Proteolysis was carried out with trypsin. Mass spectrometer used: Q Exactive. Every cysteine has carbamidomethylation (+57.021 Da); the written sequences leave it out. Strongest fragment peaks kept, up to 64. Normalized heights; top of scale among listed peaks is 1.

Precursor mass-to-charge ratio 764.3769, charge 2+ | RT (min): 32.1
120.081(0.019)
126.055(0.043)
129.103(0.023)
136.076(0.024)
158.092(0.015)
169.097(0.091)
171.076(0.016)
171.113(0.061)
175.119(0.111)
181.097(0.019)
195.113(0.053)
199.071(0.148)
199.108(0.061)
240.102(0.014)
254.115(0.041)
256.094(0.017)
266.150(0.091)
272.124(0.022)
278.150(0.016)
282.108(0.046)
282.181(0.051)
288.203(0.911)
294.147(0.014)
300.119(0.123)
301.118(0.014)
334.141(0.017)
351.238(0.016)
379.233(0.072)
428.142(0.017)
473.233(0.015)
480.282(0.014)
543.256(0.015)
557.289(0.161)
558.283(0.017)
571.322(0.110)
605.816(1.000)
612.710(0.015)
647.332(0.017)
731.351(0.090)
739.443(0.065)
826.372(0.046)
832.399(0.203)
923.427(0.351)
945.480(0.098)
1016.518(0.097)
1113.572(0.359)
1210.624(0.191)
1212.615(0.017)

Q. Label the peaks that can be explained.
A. 158.09 is y1-17, 169.10 is PA internal, 171.11 is TP-28 internal, 175.12 is y1, 181.10 is TP-18 internal, 195.11 is PP internal, 199.07 is b2-18, 199.11 is TP internal, 266.15 is PPA internal, 282.18 is PAL internal, 288.20 is y2, 300.12 is b3-18, 379.23 is PPAL internal, 480.28 is PPALT internal, 543.26 is PALTC internal, 557.29 is y10^2+, 571.32 is y5, 605.82 is y11^2+, 647.33 is y12-18^2+, 731.35 is y6, 832.40 is y7, 945.48 is y8, 1016.52 is y9, 1113.57 is y10, 1210.62 is y11

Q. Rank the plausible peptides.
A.
- DTTPPALTCPADIR: 0.99

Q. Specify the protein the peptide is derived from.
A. Kelch motif/HYR domain protein (MXAN_6245, Q1CYZ9), residues 1218 to 1231.

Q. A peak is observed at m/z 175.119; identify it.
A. The m/z 175.119 peak is y1, meaning the last residue (R), charge 1+.

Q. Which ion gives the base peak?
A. The annotation at m/z 605.816 is y11^2+, which stands for the last 11 residues (PPALTCPADIR), charge 2+.

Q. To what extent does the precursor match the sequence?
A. The theoretical m/z is 764.3772, which gives an error of -0.4 ppm.